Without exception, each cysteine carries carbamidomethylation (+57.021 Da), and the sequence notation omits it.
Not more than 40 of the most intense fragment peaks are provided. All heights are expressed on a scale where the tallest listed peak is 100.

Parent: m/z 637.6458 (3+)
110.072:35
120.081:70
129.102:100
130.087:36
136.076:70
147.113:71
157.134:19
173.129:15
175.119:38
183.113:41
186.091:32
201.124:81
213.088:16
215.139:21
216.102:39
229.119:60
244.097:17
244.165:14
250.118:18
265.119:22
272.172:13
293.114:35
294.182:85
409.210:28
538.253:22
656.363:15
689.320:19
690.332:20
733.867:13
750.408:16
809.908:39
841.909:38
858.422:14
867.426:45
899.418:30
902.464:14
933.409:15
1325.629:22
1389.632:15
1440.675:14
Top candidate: LDSELRGM[Oxidation]QDLVEDFK
Match probability: 0.99
Modified residues: oxidation on M8; Molecular formula: C81H131N21O30S; Monoisotopic mass: 1909.9091 Da; Backbone bonds with an ion: 8 of 15; Source protein: Keratin, type II cytoskeletal 6A (KRT6A, P02538); Protein positions: 235-250; Species: Homo sapiens; Precursor neutral mass: 1909.916 Da; Residues the ladder does not order: S3-E4, L5-D10, L11-V12
Marked peaks:
- 120.081: imm. F
- 129.102: y1-H2O
- 130.087: y1-NH3
- 147.113: y1
- 201.124: a2
- 229.119: b2
- 294.182: y2
- 409.210: y3
- 538.253: y4
- 733.867: y12^2
- 750.408: y6
- 809.908: y14-CH4SO^2
- 841.909: y14^2
- 867.426: y15-CH4SO^2
- 899.418: y15^2

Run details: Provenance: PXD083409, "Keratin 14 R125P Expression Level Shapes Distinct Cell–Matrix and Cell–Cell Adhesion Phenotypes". This one is from Homo sapiens. Conditions of this sample: material: integrin adhesion complexes from keratinocytes; time: 72 h culture; extract: DTBP-crosslinked integrin adhesion complex isolation, in-gel trypsin digestion. Enzyme: trypsin. Instrument: Q Exactive HF.